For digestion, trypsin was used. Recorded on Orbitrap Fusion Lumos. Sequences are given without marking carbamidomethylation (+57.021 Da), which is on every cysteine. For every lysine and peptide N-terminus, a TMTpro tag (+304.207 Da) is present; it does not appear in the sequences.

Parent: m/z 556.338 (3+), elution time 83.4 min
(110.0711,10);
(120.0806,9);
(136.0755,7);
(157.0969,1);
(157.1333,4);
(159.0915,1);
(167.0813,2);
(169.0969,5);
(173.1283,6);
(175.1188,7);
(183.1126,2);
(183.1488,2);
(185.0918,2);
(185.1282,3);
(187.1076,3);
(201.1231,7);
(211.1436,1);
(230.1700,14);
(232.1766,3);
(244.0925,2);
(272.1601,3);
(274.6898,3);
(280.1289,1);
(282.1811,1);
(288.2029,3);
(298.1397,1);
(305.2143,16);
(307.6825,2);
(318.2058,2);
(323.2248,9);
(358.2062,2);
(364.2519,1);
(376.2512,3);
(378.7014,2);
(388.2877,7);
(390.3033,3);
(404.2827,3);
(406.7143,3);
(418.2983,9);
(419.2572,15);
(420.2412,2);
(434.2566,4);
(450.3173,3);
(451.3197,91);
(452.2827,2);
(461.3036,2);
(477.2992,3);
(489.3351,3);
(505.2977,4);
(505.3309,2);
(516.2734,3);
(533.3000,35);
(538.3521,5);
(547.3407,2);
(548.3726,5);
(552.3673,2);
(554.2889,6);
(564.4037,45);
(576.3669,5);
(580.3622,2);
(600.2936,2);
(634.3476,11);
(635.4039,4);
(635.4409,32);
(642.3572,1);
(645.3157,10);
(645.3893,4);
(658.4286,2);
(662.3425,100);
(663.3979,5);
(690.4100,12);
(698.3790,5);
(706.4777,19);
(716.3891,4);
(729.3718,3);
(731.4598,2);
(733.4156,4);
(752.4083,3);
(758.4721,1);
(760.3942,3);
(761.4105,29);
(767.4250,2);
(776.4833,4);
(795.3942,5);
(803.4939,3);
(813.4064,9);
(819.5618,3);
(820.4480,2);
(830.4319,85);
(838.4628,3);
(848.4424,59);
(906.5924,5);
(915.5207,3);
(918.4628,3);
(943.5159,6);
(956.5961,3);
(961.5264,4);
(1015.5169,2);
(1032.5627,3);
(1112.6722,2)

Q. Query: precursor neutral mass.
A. Mass (neutral) 1665.992 Da, computed as (m/z − 1.00728) × 3.

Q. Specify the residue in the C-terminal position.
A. Lysine, symbol K.

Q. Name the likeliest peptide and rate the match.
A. NNEVSLAALK
Assignment confidence: near certain
Not ruled out: none in contention

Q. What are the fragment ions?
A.
- b_3, 662.3425
- y_1, 451.3197
- b_5-H2O, 830.4319
- b_5, 848.4424
- y_2, 564.4037
- b_2, 533.3000
- y_3, 635.4409
- b_4, 761.4105
- y_4, 706.4777
- cleaved tag, 305.2143
- b_1, 419.2572
- a_3, 634.3476
- b_3-NH3, 645.3157
- int(SL), 201.1231
- int(SL-CO), 173.1283
- b_6-H2O, 943.5159
- int(VS-H2O), 169.0969
- y_6, 906.5924
- b_6, 961.5264
- int(LA-CO), 157.1333
- a_4, 733.4156
- b_7, 1032.5627
- int(SLA), 272.1601
- b_2-NH3, 516.2734
- int(LA), 185.1282
- y_5, 819.5618
- int(VS), 187.1076
- a_5, 820.4480
- int(NE), 244.0925
- int(SL-H2O), 183.1126

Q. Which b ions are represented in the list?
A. b1, b2, b3, b4, b5, b6 and b7.

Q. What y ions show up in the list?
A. y1, y2, y3, y4, y5 and y6.

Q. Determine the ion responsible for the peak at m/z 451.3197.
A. The peak at m/z 451.3197 comes from y_1, that is, the last residue (K), charge 1+.

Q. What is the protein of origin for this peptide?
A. Protein MON2 homolog (Mon2, Q80TL7), residues 1156 to 1165.